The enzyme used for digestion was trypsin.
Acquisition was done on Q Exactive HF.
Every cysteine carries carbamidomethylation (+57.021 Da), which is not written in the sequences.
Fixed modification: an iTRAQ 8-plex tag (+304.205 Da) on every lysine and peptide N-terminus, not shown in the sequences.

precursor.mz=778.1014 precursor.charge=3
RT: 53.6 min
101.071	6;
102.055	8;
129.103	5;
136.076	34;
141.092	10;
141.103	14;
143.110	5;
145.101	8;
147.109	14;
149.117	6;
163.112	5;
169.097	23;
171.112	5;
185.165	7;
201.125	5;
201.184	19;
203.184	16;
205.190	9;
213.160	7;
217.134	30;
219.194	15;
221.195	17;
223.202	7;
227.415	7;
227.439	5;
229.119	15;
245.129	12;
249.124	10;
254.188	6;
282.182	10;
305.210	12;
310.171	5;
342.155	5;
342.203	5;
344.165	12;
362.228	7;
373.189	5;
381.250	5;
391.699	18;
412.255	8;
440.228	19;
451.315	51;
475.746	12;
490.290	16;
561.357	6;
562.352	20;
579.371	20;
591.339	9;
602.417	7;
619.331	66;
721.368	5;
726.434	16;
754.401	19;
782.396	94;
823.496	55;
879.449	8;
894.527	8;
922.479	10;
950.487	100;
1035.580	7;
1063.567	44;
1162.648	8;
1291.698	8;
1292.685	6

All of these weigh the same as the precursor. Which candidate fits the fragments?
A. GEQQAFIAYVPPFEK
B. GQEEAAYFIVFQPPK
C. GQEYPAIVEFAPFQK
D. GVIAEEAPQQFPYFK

GQEYPAIVEFAPFQK, labeled C. Count of matched b and y ions: 3 for A, 4 for B, 15 for C and 2 for D.

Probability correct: 90%
Marked peaks:
950.487	b6
782.396	b4
619.331	b3
823.496	y4
451.315	y1
1063.567	b7
136.076	imm(Y)
217.134	int. PF-CO
169.097	int. PA
579.371	y2
562.352	y2-NH3
754.401	a4
490.290	b2
726.434	y3
229.119	int. VE
141.103	int. PA-CO
245.129	int. PF
305.210	cleaved tag
282.182	int. PAI
591.339	a3
102.055	imm(E)
1162.648	b8
412.255	y4++
879.449	b5
1291.698	b9
894.527	y5
362.228	b1
185.165	int. IV-CO
213.160	int. IV
101.071	imm(Q)
342.203	int. IVE
381.250	int. PAIV